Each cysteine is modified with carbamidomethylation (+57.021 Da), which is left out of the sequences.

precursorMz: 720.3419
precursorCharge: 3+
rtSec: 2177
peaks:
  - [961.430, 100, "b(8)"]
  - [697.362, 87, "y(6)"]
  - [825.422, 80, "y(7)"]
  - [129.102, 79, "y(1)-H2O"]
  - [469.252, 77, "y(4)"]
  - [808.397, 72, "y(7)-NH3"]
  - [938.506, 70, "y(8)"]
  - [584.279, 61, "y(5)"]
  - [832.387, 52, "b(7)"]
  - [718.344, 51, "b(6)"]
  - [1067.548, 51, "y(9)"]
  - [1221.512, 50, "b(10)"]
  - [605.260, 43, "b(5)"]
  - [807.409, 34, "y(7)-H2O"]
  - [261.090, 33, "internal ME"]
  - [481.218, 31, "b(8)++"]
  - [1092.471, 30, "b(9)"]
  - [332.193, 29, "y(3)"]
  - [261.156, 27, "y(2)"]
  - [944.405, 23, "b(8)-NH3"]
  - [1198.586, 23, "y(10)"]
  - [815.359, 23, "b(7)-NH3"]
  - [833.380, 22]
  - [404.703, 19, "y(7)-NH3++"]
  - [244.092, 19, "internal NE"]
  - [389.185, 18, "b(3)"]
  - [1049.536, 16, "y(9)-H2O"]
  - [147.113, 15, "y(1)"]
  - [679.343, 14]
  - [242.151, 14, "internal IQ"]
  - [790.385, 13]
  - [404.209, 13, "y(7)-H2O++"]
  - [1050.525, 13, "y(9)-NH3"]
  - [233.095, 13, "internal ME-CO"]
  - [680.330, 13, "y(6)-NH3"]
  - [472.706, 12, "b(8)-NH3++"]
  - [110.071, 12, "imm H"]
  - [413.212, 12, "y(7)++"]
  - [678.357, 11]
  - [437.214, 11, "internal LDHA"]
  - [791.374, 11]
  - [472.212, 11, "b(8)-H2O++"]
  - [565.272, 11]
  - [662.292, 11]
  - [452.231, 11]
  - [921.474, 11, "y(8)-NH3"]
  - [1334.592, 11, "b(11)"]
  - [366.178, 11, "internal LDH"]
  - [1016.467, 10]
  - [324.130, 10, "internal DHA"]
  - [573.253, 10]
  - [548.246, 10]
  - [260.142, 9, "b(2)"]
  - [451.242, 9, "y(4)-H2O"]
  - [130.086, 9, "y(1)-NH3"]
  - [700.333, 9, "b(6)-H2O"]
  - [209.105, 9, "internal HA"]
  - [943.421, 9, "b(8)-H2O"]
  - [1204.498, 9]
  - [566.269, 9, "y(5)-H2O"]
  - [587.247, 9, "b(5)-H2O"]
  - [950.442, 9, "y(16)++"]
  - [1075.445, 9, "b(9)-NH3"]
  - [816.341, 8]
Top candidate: KMETDLNEMEIQLDHANK
Probability: 99%
Lower-ranked matches: none close
Modified residues: none
Monoisotopic mass: 2158.0035 Da
Mass error: +0.2 ppm
Intensity explained: 91%
Bond coverage: 15 of 17
Order not fixed by the main ion series: K1-M2, T4-D5

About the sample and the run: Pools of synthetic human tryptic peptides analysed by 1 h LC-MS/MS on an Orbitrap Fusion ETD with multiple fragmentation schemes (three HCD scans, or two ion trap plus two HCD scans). Conditions of this sample: run type: standard. Fragmentation | HCD. No biological sample was used; the peptides were synthesised.